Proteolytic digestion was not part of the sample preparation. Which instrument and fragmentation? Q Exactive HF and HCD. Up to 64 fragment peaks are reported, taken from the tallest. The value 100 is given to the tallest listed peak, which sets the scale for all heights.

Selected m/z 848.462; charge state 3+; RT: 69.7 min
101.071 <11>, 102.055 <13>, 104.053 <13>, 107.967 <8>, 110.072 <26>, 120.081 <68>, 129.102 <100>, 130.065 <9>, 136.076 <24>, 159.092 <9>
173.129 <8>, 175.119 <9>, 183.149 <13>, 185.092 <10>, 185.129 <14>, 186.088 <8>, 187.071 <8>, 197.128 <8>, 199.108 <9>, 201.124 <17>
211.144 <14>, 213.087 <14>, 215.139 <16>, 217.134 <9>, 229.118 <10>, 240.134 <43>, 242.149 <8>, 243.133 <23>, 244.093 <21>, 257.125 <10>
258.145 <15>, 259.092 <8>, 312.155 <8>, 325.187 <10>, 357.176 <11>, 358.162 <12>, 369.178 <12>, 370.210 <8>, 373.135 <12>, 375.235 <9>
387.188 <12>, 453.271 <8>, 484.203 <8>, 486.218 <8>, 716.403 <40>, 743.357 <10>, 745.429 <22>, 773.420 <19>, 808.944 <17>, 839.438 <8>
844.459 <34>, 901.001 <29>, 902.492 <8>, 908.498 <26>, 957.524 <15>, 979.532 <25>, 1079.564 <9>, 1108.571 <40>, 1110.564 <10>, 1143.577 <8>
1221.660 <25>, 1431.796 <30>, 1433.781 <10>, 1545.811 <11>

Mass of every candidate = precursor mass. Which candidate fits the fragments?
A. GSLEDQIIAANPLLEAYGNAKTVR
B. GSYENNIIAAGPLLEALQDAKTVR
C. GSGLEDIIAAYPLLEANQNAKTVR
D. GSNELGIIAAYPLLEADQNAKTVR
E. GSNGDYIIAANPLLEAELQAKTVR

Choice A (GSLEDQIIAANPLLEAYGNAKTVR). The matched b and y ions number 16 for A, 2 for B, 4 for C, 2 for D and 2 for E.

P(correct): 0.90
Labelled peaks: 240.134 -> b_3-H2O, 1108.571 -> y_10, 716.403 -> y_13++, 844.459 -> y_16++, 1431.796 -> y_13, 901.001 -> y_17++, 908.498 -> y_8, 1221.660 -> y_11, 979.532 -> y_9, 136.076 -> Imm-Y, 243.133 -> int(LE), 745.429 -> y_7, 244.093 -> int(DQ), 773.420 -> y_14++, 201.124 -> int(SL), 808.944 -> y_15++, 215.139 -> int(LE-CO), 258.145 -> b_3, 211.144 -> int(PL), 185.129 -> int(IA), 183.149 -> int(PL-CO), 102.055 -> Imm-E, 358.162 -> int(LED), 387.188 -> b_4, 373.135 -> int(EDQ), 369.178 -> b_4-H2O, 357.176 -> int(DQI), 101.071 -> Imm-Q, 257.125 -> int(AAN), 325.187 -> int(NPL), 743.357 -> b_7, 375.235 -> y_3, 175.119 -> y_1, 370.210 -> int(IAAN), 453.271 -> int(PLLE), 173.129 -> int(SL-CO), 186.088 -> int(AN), 484.203 -> b_5-H2O, 242.149 -> int(QI), 486.218 -> int(LEDQ)